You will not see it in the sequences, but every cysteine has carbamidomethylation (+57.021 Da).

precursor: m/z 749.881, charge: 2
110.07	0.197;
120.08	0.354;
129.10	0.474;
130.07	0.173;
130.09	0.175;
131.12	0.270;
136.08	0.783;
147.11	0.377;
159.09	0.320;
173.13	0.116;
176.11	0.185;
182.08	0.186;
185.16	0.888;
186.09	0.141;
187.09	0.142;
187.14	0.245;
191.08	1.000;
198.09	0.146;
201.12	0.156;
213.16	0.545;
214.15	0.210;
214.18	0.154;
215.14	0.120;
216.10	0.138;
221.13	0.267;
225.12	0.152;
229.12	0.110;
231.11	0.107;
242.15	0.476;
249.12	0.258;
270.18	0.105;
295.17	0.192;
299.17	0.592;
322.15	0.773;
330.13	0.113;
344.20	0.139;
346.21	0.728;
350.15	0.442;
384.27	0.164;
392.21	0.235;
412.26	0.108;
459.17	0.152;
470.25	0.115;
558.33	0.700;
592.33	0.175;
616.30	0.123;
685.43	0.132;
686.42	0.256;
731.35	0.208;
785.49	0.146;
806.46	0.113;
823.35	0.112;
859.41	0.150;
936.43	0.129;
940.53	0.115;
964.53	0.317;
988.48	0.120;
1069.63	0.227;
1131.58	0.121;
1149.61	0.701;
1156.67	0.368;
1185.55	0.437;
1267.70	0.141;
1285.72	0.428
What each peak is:
147.11 → y1 +K
392.21 → y4 +SSA
592.33 → y6 +TV
806.46 → y8 +TL
964.53 → y10 +GT
1149.61 → y12 +GQ
350.15 → b2 +YW
129.10 → y1-H2O
130.09 → y1-NH3
201.12 → y2-NH3
322.15 → a2
136.08 → Y immonium
159.09 → W immonium
Ranking:
1) YWGQGTTLTVSSAK | tentative
2) YWGQGTTITVSSAK | tentative
I/L variants: identical fragment masses.

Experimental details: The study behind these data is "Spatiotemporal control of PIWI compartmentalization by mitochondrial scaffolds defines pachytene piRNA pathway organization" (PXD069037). Sampled organism(s): Mus musculus. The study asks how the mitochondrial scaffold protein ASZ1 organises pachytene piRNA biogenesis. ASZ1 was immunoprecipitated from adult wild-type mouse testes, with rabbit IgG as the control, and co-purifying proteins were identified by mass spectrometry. The protease here was trypsin. The instrument was Q Exactive. Fragment peaks have been charge-reduced to 1+ wherever their charge could be determined.